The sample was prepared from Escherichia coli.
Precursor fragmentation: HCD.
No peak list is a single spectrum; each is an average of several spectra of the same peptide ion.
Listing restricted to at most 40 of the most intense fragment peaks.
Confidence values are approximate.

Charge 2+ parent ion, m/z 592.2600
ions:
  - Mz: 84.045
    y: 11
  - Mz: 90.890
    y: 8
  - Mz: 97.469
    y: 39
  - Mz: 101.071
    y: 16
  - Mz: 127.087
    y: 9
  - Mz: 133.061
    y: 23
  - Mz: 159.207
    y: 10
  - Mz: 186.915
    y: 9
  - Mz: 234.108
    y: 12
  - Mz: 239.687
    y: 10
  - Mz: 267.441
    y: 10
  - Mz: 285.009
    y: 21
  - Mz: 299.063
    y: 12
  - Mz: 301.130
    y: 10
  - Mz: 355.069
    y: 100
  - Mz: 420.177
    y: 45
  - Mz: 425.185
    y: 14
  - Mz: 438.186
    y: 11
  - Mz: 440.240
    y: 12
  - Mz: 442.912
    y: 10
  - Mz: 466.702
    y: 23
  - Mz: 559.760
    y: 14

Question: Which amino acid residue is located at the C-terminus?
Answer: Asparagine (N).

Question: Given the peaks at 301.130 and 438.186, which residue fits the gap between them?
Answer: The two peaks differ by 137.056; this matches histidine (H), residue mass 137.059.

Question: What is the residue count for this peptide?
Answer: Its length is 10 residues.

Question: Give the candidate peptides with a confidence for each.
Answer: HYHPQDATTN
Confidence in the match: 0.99
Competing matches: n/a

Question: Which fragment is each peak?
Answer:
133.061  y1 +N
234.108  y2 +T
301.130  b2 +HY
438.186  b3 +H
425.185  b7^2+
420.177  b3-18
466.702  b8-18^2+
84.045  Q-17 immonium
101.071  Q immonium

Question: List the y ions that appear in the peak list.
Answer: y1 and y2.

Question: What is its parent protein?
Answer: Transaldolase A (talA, P0A867), residues 25 to 34.

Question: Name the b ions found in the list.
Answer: b2, b3 and b7.

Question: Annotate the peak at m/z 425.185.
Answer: The peak at m/z 425.185 comes from b7^2+, that is, the first 7 residues (HYHPQDA), charge 2+.